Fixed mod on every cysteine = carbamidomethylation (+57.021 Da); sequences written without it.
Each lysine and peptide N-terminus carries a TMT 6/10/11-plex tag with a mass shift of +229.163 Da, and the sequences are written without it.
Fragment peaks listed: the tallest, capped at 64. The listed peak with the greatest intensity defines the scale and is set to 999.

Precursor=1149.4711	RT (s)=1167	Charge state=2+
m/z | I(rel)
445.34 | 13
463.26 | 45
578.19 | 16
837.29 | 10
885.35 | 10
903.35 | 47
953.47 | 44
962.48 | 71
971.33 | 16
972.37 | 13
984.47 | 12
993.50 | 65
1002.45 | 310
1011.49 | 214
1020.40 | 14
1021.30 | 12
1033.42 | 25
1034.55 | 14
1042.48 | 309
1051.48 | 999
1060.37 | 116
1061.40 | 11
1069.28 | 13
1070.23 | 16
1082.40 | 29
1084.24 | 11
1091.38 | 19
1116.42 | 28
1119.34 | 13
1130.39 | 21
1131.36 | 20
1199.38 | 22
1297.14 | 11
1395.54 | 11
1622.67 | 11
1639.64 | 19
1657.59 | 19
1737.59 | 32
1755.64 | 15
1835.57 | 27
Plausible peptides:
1) QRS[Phospho]RS[Phospho]GS[Phospho]S[Phospho]PEVDSK (prob. 0.55)
Observed mass: 2296.928 Da
Annotation: 463.26: y2 | 578.19: y3 | 903.35: y6 | 972.37: y7-H3PO4 | 1033.42: a6 | 1130.39: b7-H3PO4 | 1737.59: b12-H3PO4 | 1835.57: b12

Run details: Biological source: Homo sapiens. Recorded for this sample: strain: HEK293T; material: cells; extract: phosphopeptide enrichment (Fe-NTA); fraction: 1. The proteins were cleaved with trypsin. Spectra were recorded on Orbitrap Fusion Lumos using CID fragmentation. MS2 resolution: low (0.5 m/z tolerance).